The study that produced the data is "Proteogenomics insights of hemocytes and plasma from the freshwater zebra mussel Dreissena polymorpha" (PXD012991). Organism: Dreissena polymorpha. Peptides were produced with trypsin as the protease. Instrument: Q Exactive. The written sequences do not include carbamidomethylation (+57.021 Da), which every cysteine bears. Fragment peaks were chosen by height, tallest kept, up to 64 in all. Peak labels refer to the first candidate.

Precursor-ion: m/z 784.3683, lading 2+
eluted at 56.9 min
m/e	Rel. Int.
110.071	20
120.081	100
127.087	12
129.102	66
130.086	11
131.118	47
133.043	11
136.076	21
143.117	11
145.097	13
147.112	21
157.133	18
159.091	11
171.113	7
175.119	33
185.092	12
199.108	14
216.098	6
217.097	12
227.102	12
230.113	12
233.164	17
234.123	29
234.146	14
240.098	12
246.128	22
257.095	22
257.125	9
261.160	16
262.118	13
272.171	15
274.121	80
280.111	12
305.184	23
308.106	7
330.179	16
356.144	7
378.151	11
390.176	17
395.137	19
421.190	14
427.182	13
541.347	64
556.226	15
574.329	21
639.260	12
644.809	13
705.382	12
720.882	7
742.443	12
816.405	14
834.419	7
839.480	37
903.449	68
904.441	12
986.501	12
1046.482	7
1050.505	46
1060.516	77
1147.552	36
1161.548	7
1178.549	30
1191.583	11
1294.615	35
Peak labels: {"147.112": "y1+ +K", "234.146": "y2+ +S", "305.184": "y3+ +A", "705.382": "y7+", "834.419": "y8+ +E", "1060.516": "y10+ +PE", "1147.552": "y11+ +S", "1294.615": "y12+ +F", "274.121": "b2+ +IC", "421.190": "b3+ +F", "129.102": "y1-H2O+", "130.086": "y1-NH3+", "816.405": "y8-H2O+", "246.128": "a2+", "356.144": "PEE internal", "395.137": "CFS internal", "427.182": "PEEA internal", "556.226": "PEEAE internal", "120.081": "imm F", "133.043": "imm C(cam)"}
Proposed sequence: ICFSPEEAETVASK (confidence 99%)
Mods: only the fixed ones | Formula: C67H106N16O25S | Calculated monoisotopic mass: 1566.7236 Da | Error: -1.0 ppm | Intensity explained: 42% | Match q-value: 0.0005 | Organism: Dreissena polymorpha | Residues the ladder does not order: I1-C2, P5-E6, A8-V11